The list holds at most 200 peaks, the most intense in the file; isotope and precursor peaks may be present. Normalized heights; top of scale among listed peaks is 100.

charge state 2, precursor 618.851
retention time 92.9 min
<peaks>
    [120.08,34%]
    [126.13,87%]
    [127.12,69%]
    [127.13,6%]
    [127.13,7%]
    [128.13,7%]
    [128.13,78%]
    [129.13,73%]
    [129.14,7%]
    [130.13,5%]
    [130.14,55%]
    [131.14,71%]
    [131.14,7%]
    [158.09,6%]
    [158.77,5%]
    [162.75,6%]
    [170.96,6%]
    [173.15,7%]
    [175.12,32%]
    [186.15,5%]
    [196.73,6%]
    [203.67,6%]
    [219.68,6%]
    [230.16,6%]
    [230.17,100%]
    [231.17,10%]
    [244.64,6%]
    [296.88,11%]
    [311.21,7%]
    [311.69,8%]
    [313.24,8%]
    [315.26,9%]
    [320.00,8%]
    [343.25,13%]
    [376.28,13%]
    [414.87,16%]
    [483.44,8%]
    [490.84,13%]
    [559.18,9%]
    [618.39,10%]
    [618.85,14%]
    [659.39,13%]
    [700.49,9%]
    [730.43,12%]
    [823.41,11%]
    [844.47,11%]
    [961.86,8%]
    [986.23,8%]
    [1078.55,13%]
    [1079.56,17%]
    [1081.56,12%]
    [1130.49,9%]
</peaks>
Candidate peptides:
1. (tmt)-LATSGANFAR, 99%
Molecular formula: C51[13C]4H90N15[15N]O16; Theoretical neutral mass: 1235.6825 Da; Share of listed intensity explained: 74%; Bond coverage: 5 of 9; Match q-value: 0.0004; Protein's organism: Arabidopsis thaliana; Order not shown by the fragments: A2-G5, F8-A9
Peak assignments: 120.08: imm F | 126.13: tag reporter | 127.12: tag reporter | 127.13: tag reporter | 127.13: tag reporter | 128.13: tag reporter | 128.13: tag reporter | 129.13: tag reporter | 129.14: tag reporter | 130.13: tag reporter | 130.14: tag reporter | 131.14: tag reporter | 131.14: tag reporter | 158.09: y1-NH3 | 175.12: y1 | 230.17: whole tag | 231.17: whole tag isotope | 315.26: a1 | 343.25: b1 | 618.85: precursor 2+ | 659.39: b5 | 730.43: b6 | 844.47: b7

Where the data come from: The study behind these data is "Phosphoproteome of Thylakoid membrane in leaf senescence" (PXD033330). organism=Arabidopsis thaliana. Conditions of this sample: material: leaf thylakoid membrane; extract: phosphopeptides (Fe3+-NTA IMAC enrichment); fraction: 03. Cleavage enzyme: trypsin. The instrument used was Q Exactive.